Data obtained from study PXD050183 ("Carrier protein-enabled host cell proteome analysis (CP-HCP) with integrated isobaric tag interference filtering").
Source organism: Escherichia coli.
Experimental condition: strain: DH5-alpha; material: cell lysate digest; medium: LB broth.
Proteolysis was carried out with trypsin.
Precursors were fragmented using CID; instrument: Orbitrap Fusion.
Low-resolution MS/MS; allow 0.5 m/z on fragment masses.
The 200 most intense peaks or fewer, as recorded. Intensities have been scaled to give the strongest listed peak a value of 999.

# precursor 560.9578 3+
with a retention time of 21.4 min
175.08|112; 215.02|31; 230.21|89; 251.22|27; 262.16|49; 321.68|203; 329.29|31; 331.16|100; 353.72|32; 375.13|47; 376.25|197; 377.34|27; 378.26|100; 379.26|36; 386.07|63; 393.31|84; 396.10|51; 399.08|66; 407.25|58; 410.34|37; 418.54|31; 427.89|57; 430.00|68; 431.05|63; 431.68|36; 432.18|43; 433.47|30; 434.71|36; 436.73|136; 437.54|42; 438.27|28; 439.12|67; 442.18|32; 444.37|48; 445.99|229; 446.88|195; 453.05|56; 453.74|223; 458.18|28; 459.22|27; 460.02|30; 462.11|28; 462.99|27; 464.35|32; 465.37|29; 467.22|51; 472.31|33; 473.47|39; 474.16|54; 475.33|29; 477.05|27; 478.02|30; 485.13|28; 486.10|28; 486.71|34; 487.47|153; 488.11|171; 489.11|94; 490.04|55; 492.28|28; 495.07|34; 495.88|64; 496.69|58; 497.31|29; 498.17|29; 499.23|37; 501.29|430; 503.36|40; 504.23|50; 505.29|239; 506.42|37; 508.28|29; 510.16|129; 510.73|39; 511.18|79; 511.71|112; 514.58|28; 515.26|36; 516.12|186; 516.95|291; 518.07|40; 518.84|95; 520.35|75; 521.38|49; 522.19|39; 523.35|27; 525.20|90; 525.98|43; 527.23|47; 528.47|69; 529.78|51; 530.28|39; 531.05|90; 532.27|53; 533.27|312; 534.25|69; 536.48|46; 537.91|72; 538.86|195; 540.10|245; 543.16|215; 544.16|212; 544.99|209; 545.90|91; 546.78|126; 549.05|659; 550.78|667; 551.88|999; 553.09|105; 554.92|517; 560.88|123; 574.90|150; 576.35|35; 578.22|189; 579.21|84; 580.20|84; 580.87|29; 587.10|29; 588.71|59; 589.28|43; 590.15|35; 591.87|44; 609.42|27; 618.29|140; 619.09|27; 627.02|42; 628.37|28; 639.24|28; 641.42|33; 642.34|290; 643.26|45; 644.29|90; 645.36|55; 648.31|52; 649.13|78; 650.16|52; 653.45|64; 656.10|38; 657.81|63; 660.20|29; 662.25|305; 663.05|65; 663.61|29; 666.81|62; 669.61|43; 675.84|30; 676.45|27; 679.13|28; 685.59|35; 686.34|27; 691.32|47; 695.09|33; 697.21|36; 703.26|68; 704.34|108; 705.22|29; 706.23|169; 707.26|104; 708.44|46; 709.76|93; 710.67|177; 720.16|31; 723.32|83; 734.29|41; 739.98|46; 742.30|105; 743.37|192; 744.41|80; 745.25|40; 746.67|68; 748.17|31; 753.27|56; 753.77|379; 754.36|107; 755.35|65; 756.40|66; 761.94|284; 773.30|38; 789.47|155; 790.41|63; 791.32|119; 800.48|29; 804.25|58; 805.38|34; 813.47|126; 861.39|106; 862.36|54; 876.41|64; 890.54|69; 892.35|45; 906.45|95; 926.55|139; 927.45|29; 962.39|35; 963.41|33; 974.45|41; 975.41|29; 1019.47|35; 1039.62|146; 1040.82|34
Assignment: [TMT6plex]-ITPTFTEESDGVR, probability 90%
Formula: C70[13C]4H118N17[15N]O26; Monoisotopic mass: 1679.8569 Da; Mass error: -3.2 ppm; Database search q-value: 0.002; Source protein: UPF0381 protein YfcZ (yfcZ, P0AD33); Observed mass: 1679.852 Da; Residues whose order the peaks leave open: I1-T4
Identified fragments: 175.08 y_1 | 331.16 y_3 | 533.27 y_5 | 662.25 y_6 | 791.32 y_7 | 892.35 y_8 | 642.34 b_4 | 789.47 b_5 | 890.54 b_6 | 1019.47 b_7 | 510.16 b_7^2+ | 574.90 b_8^2+ | 618.29 b_9^2+ | 704.34 b_11^2+ | 753.77 b_12^2+ | 501.29 b_7-18^2+ | 445.99 b_6^2+ or y_4 | 554.92 p-18^3+ | 534.25 y_5 iso1 | 643.26 b_4 iso1 | 790.41 b_5 iso1